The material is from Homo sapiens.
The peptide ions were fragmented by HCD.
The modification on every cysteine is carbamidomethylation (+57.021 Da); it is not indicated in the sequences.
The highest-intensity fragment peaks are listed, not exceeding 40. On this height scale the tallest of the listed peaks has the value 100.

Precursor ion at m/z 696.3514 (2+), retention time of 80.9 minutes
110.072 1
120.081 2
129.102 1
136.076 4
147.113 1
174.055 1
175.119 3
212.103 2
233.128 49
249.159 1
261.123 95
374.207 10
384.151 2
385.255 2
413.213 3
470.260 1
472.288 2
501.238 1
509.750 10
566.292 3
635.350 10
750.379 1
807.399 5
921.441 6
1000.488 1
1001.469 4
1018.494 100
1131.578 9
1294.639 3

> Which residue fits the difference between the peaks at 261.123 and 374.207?
The peaks are 113.084 apart, matching leucine or isoleucine (L/I) with residue mass 113.084.

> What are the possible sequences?
PYIPNGDYSPLR, probability 99%

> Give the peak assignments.
136.076 imm(Y), 175.119 y1, 212.103 PN internal, 233.128 a2, 261.123 b2, 374.207 b3, 384.151 PNGD internal, 385.255 y3, 472.288 y4, 501.238 y9-NH3^2+, 509.750 y9^2+, 566.292 y10^2+, 635.350 y5, 750.379 y6, 807.399 y7, 921.441 y8, 1000.488 y9-H2O, 1001.469 y9-NH3, 1018.494 y9, 1131.578 y10, 1294.639 y11

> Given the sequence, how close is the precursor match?
m/z (calc) = 696.3513; error = +0.1 ppm.

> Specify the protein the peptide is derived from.
Complement factor H (CFH, P08603), residues 270 to 281.

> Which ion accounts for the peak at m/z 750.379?
Identity of m/z 750.379: y6 - the last 6 residues (DYSPLR), charge 1+.

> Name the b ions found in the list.
b2 and b3.